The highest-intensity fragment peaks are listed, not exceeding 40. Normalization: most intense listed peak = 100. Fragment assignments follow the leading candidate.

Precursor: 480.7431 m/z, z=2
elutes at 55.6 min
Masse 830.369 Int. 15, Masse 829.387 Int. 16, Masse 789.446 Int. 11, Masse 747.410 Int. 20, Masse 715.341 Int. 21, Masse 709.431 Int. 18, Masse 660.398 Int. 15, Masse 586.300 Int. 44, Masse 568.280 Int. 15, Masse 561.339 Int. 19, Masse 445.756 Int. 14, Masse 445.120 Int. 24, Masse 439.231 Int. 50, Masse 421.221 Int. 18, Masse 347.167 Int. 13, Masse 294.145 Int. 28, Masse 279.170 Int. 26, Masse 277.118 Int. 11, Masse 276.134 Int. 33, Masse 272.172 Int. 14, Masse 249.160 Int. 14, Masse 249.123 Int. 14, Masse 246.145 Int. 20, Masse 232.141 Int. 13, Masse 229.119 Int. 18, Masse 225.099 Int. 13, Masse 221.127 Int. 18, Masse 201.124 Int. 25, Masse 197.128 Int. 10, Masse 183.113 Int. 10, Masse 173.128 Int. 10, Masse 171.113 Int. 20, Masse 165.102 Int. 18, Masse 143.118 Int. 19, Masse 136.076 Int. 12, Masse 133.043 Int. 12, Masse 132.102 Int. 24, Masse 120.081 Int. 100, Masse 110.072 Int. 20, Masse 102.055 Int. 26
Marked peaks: y1 132.102, y2 246.145, b2 225.099, b4 439.231, b5 586.300, b6 715.341, b7 829.387, y2-NH3 229.119, b4-H2O 421.221, internal-FE-CO 249.123, internal-FE 277.118, Imm-E 102.055, Imm-H 110.072, Imm-F 120.081
Assignment: HSTIFENL
Probability: 0.98
Chemical formula: C43H65N11O14 | Monoisotopic mass: 959.4712 Da | Matched intensity: 47% | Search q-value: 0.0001 | Source protein: Serotransferrin (TF, P02787) | Residues: 226-233 | Protein's organism: Homo sapiens

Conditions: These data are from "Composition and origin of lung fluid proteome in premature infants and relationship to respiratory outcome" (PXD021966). The material is from Homo sapiens. The sample: material: tracheal aspirate; clinical group: intubated premature infant with lung injury. Proteins were subjected to digestion with trypsin. Spectra from Q Exactive, fragmentation method HCD.